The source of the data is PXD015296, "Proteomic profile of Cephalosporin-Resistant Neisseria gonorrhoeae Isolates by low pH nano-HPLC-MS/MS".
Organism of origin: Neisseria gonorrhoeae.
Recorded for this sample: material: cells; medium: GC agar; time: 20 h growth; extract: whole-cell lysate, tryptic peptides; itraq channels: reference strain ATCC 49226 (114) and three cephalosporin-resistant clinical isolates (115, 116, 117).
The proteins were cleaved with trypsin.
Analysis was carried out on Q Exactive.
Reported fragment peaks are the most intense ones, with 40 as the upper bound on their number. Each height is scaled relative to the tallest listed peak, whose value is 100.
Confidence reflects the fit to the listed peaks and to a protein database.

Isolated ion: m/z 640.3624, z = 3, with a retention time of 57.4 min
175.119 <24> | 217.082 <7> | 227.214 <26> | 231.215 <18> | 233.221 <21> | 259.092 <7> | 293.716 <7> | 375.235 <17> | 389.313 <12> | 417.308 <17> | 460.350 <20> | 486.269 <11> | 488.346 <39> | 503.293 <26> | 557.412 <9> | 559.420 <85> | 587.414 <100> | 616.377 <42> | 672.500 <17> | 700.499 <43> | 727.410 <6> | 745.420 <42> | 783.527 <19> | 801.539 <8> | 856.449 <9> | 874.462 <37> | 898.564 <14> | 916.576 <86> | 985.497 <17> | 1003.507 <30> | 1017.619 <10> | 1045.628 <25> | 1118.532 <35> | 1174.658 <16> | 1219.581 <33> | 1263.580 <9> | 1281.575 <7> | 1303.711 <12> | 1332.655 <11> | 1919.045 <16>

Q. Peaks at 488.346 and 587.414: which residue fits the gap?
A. The two peaks differ by 99.068; this matches valine (V), residue mass 99.068.

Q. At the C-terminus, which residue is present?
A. That is arginine (R).

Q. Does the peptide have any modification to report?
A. Yes. The peptide carries the following: an iTRAQ 4-plex tag on the N-terminus and an iTRAQ 4-plex tag on K1.

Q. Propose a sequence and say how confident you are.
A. [iTRAQ4plex]-K[iTRAQ4plex]AVLTDEEELQSLR (confidence 99%)

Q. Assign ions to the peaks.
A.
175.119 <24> y1 | 217.082 <7> internal TD | 227.214 <26> unknown | 231.215 <18> unknown | 233.221 <21> unknown | 259.092 <7> internal EE | 293.716 <7> unknown | 375.235 <17> y3 | 389.313 <12> a1 | 417.308 <17> b1 | 460.350 <20> a2 | 486.269 <11> y4-NH3 | 488.346 <39> b2 | 503.293 <26> y4 | 557.412 <9> unknown | 559.420 <85> a3 | 587.414 <100> b3 | 616.377 <42> y5 | 672.500 <17> a4 | 700.499 <43> b4 | 727.410 <6> y6-H2O | 745.420 <42> y6 | 783.527 <19> b5-H2O | 801.539 <8> b5 | 856.449 <9> y7-H2O | 874.462 <37> y7 | 898.564 <14> b6-H2O | 916.576 <86> b6 | 985.497 <17> y8-H2O | 1003.507 <30> y8 | 1017.619 <10> unknown | 1045.628 <25> unknown | 1118.532 <35> y9 | 1174.658 <16> b8 | 1219.581 <33> y10 | 1263.580 <9> unknown | 1281.575 <7> unknown | 1303.711 <12> b9 | 1332.655 <11> y11 | 1919.045 <16> unknown

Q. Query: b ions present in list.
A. b1, b2, b3, b4, b5, b6, b8 and b9.